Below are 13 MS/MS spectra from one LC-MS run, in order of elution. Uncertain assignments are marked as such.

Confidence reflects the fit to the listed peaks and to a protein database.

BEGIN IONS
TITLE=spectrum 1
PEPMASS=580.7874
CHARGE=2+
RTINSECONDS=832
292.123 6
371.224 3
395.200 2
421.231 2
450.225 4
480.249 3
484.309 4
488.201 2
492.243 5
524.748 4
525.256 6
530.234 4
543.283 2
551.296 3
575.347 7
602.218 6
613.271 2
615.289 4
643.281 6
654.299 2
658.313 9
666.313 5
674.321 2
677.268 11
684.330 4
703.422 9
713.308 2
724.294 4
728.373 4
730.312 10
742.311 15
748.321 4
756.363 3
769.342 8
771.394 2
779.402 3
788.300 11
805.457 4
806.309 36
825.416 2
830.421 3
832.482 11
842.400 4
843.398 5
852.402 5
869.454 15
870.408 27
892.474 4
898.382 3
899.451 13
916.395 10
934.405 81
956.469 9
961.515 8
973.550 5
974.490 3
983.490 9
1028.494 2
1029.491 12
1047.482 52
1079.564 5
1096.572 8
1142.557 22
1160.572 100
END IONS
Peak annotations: y2 (292.123), y4 (530.234), y5 (677.268), y6 (806.309), y7 (934.405), y8 (1047.482), b4 (484.309), b7 (869.454), b8 (956.469), y5-CH4SO (613.271), y6-CH4SO (742.311), y6-H2O (788.300), y7-CH4SO (870.408), y7-H2O (916.395), y8-CH4SO (983.490), y8-H2O (1029.491), b7-CH4SO (805.457), b8-CH4SO (892.474), prec (1160.572), int LKE (371.224)
Sequence: ILKEM(+15.99)THSW [99%]
Cleavages seen: 7 of 8

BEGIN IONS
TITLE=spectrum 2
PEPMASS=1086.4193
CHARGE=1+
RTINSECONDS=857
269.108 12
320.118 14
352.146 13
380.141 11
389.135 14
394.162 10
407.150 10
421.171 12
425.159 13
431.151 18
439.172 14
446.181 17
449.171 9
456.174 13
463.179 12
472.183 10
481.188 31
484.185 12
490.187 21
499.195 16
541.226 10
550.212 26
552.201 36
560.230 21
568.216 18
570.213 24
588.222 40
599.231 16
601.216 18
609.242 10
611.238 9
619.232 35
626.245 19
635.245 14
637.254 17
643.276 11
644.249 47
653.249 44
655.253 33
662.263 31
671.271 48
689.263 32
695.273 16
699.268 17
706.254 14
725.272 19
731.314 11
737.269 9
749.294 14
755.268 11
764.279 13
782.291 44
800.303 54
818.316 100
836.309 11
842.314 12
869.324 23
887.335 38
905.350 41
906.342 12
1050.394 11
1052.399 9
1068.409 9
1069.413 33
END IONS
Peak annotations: y2 (269.108), y4 (499.195), y5 (662.263), y6 (749.294), y7 (836.309), b4 (425.159), b5 (588.222), b6 (689.263), b7 (818.316), b8 (905.350), y3-H2O (380.141), y4-H2O (481.188), y5-H2O (644.249), b4-H2O (407.150), b5-H2O (570.213), b6-H2O (671.271), b7-H2O (800.303), b8-H2O (887.335), a5 (560.230), prec-H2O (1068.409), prec-NH3 (1069.413), int SYT (352.146), int SSYT (439.172), b8+i (906.342)
Sequence: YSSSYTESY [99%]
Cleavages seen: 7 of 8
Source protein: Polyadenylate-binding protein-interacting protein 1 (PAIP1, Q9H074)
Residues: 140-148

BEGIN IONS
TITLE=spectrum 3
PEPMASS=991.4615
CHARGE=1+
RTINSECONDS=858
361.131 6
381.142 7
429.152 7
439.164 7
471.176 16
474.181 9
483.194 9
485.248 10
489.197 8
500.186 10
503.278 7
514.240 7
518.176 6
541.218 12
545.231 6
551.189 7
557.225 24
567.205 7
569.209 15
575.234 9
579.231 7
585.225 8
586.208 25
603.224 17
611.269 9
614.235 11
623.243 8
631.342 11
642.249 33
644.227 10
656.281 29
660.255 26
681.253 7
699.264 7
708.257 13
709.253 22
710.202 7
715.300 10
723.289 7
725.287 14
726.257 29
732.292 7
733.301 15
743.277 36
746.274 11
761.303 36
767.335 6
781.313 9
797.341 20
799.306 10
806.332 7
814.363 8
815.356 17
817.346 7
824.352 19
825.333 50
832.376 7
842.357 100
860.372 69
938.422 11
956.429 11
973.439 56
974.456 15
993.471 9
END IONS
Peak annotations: y5 (503.278), y6 (631.342), b4 (361.131), b5 (489.197), b6 (603.224), b7 (660.255), b8 (761.303), b9 (860.372), b5-H2O (471.176), b6-H2O (585.225), b6-NH3 (586.208), b7-H2O (642.249), b8-H2O (743.277), b9-H2O (842.357), a6 (575.234), a8 (733.301), a9 (832.376), prec-H2O (973.439), prec-NH3 (974.456)
Sequence: GESSQNGTVL [99%]
Cleavages seen: 6 of 9
Source protein: Cell cycle progression protein 1 (CCPG1, Q9ULG6)
Residues: 58-67

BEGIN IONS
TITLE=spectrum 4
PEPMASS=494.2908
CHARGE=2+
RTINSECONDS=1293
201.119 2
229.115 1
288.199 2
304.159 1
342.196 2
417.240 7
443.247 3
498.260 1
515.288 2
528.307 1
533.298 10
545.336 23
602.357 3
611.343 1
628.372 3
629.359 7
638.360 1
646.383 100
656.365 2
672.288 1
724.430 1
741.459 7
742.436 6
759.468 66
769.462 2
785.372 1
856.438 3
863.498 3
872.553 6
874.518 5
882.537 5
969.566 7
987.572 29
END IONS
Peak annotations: y2 (288.199), y3 (417.240), y4 (545.336), y5 (646.383), y6 (759.468), y7 (872.553), b2 (229.115), b3 (342.196), b4 (443.247), y4-NH3 (528.307), y5-H2O (628.372), y5-NH3 (629.359), y6-H2O (741.459), y6-NH3 (742.436), a2 (201.119), prec (987.572), int TKER (515.288)
Sequence: DLLTKERL [99%]
Cleavages seen: 6 of 7

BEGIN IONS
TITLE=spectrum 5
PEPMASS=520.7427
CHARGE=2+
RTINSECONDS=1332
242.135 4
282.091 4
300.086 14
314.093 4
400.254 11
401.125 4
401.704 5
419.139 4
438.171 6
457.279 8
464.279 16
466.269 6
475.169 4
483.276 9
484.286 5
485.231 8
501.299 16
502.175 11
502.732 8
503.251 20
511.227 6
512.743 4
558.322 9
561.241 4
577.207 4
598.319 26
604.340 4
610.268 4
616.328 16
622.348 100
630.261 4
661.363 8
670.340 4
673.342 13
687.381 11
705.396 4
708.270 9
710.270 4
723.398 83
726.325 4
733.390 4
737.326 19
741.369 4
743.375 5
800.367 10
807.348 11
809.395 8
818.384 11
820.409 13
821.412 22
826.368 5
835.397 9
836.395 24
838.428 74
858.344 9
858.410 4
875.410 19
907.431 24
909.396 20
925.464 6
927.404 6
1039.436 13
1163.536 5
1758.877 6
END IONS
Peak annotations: y4 (464.279), y6 (622.348), y7 (723.398), y8 (838.428), y9 (925.464), b4 (419.139), b6 (577.207), b8 (818.384), b9 (875.410), y6-H2O (604.340), y7-H2O (705.396), y8-H2O (820.409), y8-NH3 (821.412), b3-H2O (300.086), b4-H2O (401.125), b5-H2O (502.175), b8-H2O (800.367), int TGKL (400.254)
Sequence: DSDTTGKLGF [99%]
Cleavages seen: 7 of 9

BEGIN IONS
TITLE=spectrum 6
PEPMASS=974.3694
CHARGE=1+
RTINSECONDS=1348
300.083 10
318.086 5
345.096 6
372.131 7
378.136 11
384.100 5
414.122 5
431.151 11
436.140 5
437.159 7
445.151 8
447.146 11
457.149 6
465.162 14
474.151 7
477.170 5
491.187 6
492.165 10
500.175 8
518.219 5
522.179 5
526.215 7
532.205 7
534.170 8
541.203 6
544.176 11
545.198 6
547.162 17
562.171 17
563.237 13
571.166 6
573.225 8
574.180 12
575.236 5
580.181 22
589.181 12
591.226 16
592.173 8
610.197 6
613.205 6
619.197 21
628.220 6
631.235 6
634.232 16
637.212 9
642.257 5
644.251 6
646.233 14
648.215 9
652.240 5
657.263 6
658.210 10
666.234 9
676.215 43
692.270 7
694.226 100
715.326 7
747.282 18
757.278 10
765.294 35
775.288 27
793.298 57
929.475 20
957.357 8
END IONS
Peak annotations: y6 (657.263), b3 (318.086), b4 (465.162), b5 (580.181), b6 (637.212), b7 (694.226), b8 (793.298), b4-H2O (447.146), b5-H2O (562.171), b6-H2O (619.197), b7-H2O (676.215), b8-H2O (775.288), a4 (437.159), a7 (666.234), a8 (765.294), prec-NH3 (957.357)
Sequence: DSDFDGGVY [99%]
Cleavages seen: 6 of 8
Source protein: Ubiquitin-conjugating enzyme E2 J1 (UBE2J1, Q9Y385)
Residues: 50-58

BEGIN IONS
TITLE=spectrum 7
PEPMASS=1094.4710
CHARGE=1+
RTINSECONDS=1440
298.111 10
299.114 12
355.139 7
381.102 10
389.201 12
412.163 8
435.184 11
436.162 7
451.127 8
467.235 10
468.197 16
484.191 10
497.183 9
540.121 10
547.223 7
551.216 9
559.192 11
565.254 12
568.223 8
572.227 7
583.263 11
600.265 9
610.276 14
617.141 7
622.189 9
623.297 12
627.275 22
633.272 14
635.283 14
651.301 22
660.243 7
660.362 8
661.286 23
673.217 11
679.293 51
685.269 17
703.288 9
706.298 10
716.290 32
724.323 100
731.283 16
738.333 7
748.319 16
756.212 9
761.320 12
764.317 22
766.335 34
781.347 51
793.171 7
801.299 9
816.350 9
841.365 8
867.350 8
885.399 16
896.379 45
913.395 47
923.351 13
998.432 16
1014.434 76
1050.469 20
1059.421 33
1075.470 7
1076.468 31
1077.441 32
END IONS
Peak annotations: y5 (627.275), y6 (724.323), y7 (781.347), y8 (896.379), b5 (468.197), b6 (565.254), b7 (679.293), b8 (766.335), b9 (913.395), y6-H2O (706.298), y7-NH3 (764.317), b7-H2O (661.286), b8-H2O (748.319), a7 (651.301), a8 (738.333), a9 (885.399), prec-H2O (1076.468), prec-NH3 (1077.441)
Sequence: PTDGPPNSFY [99%]
Cleavages seen: 8 of 9
Source protein: F-box/WD repeat-containing protein 11 (FBXW11, Q9UKB1)
Residues: 196-205

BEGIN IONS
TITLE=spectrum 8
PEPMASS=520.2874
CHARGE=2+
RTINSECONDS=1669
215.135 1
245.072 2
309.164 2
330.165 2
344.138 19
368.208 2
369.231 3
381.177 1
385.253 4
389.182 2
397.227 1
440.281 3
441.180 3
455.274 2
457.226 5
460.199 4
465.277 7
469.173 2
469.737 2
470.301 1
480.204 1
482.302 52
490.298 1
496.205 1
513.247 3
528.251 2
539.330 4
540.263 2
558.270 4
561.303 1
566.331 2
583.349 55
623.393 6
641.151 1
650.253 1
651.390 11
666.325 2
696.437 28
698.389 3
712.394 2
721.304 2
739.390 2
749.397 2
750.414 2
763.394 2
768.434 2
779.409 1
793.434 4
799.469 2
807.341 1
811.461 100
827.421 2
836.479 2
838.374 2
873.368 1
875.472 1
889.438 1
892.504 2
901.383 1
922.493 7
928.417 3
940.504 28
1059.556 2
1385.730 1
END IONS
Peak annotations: y3 (385.253), y4 (482.302), y5 (583.349), y6 (696.437), y7 (811.461), y8 (940.504), b3 (344.138), b4 (457.226), b5 (558.270), y4-NH3 (465.277), y5-NH3 (566.331), y7-H2O(2+) (397.227), y8-H2O (922.493), b5-H2O (540.263), int IT (215.135), int ED (245.072), int DIT (330.165)
Sequence: VEDITPPRL [99%]
Cleavages seen: 6 of 8
Source protein: Gamma-tubulin complex component 2 (TUBGCP2, Q9BSJ2)
Residues: 543-551

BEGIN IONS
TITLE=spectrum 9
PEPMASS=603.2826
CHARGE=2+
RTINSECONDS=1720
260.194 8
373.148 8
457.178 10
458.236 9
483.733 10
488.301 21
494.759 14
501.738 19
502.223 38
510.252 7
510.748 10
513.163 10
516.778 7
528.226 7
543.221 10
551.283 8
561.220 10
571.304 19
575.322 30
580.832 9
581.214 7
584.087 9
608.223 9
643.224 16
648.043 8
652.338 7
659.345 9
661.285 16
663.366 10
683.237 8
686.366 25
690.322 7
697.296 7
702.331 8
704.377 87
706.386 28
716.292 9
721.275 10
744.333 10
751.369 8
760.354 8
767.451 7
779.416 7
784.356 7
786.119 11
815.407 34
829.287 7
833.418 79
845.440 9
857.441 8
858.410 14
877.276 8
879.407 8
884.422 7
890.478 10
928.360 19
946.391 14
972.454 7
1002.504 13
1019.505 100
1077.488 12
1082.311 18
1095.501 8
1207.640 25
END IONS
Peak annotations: y2 (260.194), y4 (488.301), y6 (704.377), y7 (833.418), y8 (1019.505), y8(2+) (510.252), b3 (373.148), b8 (946.391), y6-H2O (686.366), y7-H2O (815.407), y8-NH3(2+) (501.738), b7-H2O (829.287), b8-H2O (928.360)
Sequence: GEWEESEVKL [99%]
Cleavages seen: 5 of 9
Source protein: Neuroblast differentiation-associated protein AHNAK (AHNAK, Q09666)
Residues: 5698-5707

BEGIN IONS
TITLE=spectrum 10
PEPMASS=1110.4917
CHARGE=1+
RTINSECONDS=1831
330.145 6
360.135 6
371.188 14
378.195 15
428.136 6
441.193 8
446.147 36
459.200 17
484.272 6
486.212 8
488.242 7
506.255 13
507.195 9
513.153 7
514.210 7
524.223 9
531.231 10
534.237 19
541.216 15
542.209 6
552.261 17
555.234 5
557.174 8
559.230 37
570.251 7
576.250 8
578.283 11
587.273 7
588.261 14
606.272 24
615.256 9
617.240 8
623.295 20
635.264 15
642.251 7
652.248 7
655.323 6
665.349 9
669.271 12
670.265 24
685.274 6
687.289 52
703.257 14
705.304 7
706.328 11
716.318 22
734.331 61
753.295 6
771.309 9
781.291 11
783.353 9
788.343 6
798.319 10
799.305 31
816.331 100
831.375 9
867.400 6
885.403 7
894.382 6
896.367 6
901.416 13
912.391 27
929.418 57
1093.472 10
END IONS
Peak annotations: y4 (552.261), y5 (665.349), b4 (446.147), b5 (559.230), b6 (687.289), b7 (816.331), b8 (929.418), b4-H2O (428.136), b5-H2O (541.216), b5-NH3 (542.209), b6-H2O (669.271), b6-NH3 (670.265), b7-H2O (798.319), b7-NH3 (799.305), b8-NH3 (912.391), a5 (531.231), a7 (788.343), a8 (901.416), prec-NH3 (1093.472), int ELQ (371.188), int LQEL (484.272), int DELQ (486.212)
Sequence: NSDELQELY [99%]
Cleavages seen: 5 of 8
Source protein: Pyridoxal kinase (PDXK, O00764)
Residues: 58-66

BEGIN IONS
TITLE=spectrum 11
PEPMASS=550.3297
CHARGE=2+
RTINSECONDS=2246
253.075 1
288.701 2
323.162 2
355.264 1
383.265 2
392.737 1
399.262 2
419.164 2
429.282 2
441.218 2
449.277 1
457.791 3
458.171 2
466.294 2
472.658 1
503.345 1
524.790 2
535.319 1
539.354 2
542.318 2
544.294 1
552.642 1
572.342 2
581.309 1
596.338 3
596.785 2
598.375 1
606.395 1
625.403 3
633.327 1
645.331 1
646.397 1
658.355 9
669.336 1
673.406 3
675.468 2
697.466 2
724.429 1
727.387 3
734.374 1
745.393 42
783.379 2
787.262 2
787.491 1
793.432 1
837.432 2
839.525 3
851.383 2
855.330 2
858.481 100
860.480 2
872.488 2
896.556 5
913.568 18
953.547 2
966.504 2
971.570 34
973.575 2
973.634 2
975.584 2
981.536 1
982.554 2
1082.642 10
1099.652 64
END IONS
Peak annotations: y5 (658.355), y6 (745.393), y7 (858.481), y8 (971.570), b3 (355.264), y3-NH3 (441.218), y6-H2O (727.387), y8-H2O (953.547), b6-NH3 (625.403), prec (1099.652)
Sequence: KLLSSLPRW [98%]
Cleavages seen: 4 of 8
Source protein: E3 ubiquitin-protein ligase HERC2 (HERC2, O95714)
Residues: 1535-1543

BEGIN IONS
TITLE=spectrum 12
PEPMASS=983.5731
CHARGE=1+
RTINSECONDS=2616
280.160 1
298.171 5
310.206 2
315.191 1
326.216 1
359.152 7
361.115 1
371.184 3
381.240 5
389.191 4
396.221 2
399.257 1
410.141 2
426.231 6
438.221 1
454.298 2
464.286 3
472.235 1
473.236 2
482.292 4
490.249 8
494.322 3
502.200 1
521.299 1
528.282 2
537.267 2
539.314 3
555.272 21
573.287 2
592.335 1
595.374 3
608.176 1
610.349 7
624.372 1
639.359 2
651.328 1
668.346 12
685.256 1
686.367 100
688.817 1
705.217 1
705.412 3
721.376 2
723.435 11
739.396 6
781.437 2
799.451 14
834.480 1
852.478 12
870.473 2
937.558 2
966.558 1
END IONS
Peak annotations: y3 (389.191), y4 (490.249), y6 (686.367), y7 (799.451), y8 (870.473), b5 (494.322), b6 (595.374), b7 (723.435), b8 (852.478), y3-H2O (371.184), y4-H2O (472.235), y6-H2O (668.346), y7-H2O (781.437), b7-H2O (705.412), b8-H2O (834.480), prec-NH3 (966.558), int PVT-H2O (280.160), int PVT (298.171), int IPV (310.206), int TQE (359.152), int PVTQ (426.231), int PVTQE (555.272)
Sequence: IAIPVTQEL [75%]; AIPVTQELI [25%]

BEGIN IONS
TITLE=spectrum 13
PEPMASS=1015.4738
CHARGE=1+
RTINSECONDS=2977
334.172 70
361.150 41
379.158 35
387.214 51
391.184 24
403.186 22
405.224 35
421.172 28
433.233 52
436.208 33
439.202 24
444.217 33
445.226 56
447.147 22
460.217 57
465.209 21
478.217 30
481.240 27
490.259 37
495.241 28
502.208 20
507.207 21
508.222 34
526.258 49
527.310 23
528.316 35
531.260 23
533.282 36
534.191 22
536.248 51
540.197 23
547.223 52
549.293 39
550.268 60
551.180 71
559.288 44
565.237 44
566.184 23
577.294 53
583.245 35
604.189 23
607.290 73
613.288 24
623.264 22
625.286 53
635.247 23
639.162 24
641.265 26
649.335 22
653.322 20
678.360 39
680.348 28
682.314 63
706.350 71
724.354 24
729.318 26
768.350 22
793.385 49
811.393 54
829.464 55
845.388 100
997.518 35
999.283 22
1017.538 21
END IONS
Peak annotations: y3 (439.202), y5 (583.245), y6 (682.314), y7 (845.388), b3 (334.172), b4 (433.233), b5 (490.259), b6 (577.294), b7 (724.354), b8 (811.393), y4-H2O (508.222), y5-H2O (565.237), b6-H2O (559.288), b7-H2O (706.350), b8-H2O (793.385), a6 (549.293), int GSFS (379.158)
Sequence: AVYVGSFSW [99%]
Cleavages seen: 7 of 8
Source protein: Cleavage and polyadenylation specificity factor subunit 7 (CPSF7, Q8N684)
Residues: 83-91

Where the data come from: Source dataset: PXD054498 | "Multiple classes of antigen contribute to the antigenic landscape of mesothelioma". The sample material stems from Homo sapiens. Conditions of this sample: material: pleural effusion cells; clinical group: epithelioid malignant pleural mesothelioma; extract: HLA class I peptides (W6/32 immunoprecipitation). Protease: none. Analysis was carried out on Bruker Daltonics timsTOF series.